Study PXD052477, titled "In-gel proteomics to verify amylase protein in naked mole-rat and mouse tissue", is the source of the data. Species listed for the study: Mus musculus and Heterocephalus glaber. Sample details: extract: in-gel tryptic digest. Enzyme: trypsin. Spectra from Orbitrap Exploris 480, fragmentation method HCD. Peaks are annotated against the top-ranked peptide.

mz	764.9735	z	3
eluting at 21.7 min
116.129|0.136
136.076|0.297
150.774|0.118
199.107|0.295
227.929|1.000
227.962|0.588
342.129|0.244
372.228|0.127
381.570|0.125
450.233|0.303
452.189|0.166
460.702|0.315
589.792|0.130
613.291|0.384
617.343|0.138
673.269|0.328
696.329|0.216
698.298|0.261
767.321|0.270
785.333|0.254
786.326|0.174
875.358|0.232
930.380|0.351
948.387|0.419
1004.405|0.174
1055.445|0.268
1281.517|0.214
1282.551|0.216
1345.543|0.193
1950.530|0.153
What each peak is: {"y4": 450.233, "y5 +Y": 613.291, "y7 +DM(ox)": 875.358, "y8 +E": 1004.405, "y11 +PED": 1345.543, "y11(2+)": 673.269, "b6": 698.298, "b7 +S": 785.333, "b8 +Y": 948.387, "b7-18": 767.321, "b8-18": 930.380, "internal PED": 342.129, "immonium Y": 136.076}
Call: LM(ox)DHGQSYPEDEDM(ox)YSTRS (good)
Theoretical neutral mass: 2291.8947 Da | Matched intensity: 46% | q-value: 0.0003 | Protein match: MICOS complex subunit (Apool, A0AAX6QLP6) | Protein positions: 267-285 | Taxon: Heterocephalus glaber | Precursor neutral mass: 2291.899 Da